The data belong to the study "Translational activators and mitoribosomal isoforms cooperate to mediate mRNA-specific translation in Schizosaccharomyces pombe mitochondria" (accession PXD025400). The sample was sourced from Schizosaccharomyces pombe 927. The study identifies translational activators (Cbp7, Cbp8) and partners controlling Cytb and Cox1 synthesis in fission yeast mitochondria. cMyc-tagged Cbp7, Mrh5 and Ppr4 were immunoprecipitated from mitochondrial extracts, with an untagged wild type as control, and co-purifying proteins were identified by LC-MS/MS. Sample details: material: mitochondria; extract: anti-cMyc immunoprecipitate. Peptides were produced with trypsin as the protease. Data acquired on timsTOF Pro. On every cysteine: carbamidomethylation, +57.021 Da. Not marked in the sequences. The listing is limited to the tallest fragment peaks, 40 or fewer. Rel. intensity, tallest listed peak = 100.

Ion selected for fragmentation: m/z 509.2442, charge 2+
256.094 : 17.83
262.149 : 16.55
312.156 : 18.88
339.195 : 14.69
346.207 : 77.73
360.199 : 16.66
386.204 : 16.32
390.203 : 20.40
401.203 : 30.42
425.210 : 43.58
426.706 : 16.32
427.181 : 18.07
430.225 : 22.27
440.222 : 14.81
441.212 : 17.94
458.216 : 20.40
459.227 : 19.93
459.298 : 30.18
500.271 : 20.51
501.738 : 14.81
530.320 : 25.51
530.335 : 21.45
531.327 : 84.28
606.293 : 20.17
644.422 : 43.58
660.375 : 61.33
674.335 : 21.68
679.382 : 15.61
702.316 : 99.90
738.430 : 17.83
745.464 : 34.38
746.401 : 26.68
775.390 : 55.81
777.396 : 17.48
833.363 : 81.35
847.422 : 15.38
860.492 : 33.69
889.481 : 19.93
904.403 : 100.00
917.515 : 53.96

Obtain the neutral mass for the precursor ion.
1016.474 Da, from (m/z − 1.00728) × 2.

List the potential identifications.
IAMNYYSR (almost certain, 98%)

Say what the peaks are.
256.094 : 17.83 ?
262.149 : 16.55 y2
312.156 : 18.88 ?
339.195 : 14.69 ?
346.207 : 77.73 ?
360.199 : 16.66 ?
386.204 : 16.32 ?
390.203 : 20.40 ?
401.203 : 30.42 ?
425.210 : 43.58 y3
426.706 : 16.32 ?
427.181 : 18.07 ?
430.225 : 22.27 ?
440.222 : 14.81 ?
441.212 : 17.94 ?
458.216 : 20.40 ?
459.227 : 19.93 ?
459.298 : 30.18 ?
500.271 : 20.51 ?
501.738 : 14.81 ?
530.320 : 25.51 ?
530.335 : 21.45 ?
531.327 : 84.28 ?
606.293 : 20.17 ?
644.422 : 43.58 ?
660.375 : 61.33 ?
674.335 : 21.68 ?
679.382 : 15.61 ?
702.316 : 99.90 y5
738.430 : 17.83 ?
745.464 : 34.38 ?
746.401 : 26.68 ?
775.390 : 55.81 ?
777.396 : 17.48 ?
833.363 : 81.35 y6
847.422 : 15.38 ?
860.492 : 33.69 ?
889.481 : 19.93 ?
904.403 : 100.00 y7
917.515 : 53.96 ?

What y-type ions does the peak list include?
y2, y3, y5, y6 and y7.

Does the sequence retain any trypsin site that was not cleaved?
No missed sites.

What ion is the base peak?
m/z 904.403 is labelled y7, which refers to the last 7 residues (AMNYYSR), charge 1+.